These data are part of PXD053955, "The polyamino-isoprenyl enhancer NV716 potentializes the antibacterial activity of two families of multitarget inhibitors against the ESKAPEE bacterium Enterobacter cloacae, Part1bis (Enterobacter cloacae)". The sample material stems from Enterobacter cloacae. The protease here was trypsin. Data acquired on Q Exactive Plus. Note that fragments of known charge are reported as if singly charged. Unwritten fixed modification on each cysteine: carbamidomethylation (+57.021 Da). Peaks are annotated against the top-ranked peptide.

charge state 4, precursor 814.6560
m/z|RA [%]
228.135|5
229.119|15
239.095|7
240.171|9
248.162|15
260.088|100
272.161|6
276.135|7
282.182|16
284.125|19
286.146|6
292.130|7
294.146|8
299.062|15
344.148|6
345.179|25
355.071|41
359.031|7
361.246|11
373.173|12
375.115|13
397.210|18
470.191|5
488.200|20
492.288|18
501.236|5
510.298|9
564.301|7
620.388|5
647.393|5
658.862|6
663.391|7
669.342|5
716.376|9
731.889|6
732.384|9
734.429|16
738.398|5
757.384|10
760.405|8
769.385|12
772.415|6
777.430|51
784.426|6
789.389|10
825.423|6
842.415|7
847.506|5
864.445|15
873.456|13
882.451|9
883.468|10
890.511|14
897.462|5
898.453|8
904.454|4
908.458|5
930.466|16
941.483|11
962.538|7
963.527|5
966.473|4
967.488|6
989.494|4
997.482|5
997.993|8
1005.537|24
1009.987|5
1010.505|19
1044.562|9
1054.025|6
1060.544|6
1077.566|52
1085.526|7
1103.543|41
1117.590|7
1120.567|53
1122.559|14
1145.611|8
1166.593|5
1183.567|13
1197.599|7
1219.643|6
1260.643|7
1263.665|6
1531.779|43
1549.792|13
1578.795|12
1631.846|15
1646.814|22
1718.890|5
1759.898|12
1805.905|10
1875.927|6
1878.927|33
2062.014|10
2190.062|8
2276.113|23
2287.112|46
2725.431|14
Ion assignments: y2 = 248.162; b3 = 260.088; int(TLG) = 272.161; int(PAI) = 282.182; int(DPA) = 284.125; int(DID) = 344.148; a4 = 345.179; y3 = 361.246; b4 = 373.173; int(IDPA) = 397.210; b5-H2O = 470.191; b5 = 488.200; y4 = 492.288; y5 = 663.391; b14-H2O^2+ = 757.384; y6-NH3 = 760.405; b8 = 769.385; y6 = 777.430; b9-H2O = 864.445; b16^2+ = 873.456; b9 = 882.451; y7 = 890.511; b18-H2O^2+ = 966.473; y8 = 1005.537; b19-H2O^2+ = 1009.987; y9-NH3 = 1103.543; y9 = 1120.567; b11 = 1166.593; b22^2+ = 1183.567; y10 = 1219.643; b14 = 1531.779
Possible identities: {"SGDIDPAIIFHLHDTLGM[Oxidation]SVDDINK[Carbamyl]MLTK": "90%"}
Modifications: oxidation on M18 and carbamylation on K25
Calculated mass: 3254.5952 Da
Mass error: -0.1 ppm
Explained intensity: 45%
Backbone bonds with an ion: 17 of 28
Protein match: Acetate kinase (ackA, A0ABD0BSG2)
Neutral mass: 3254.595 Da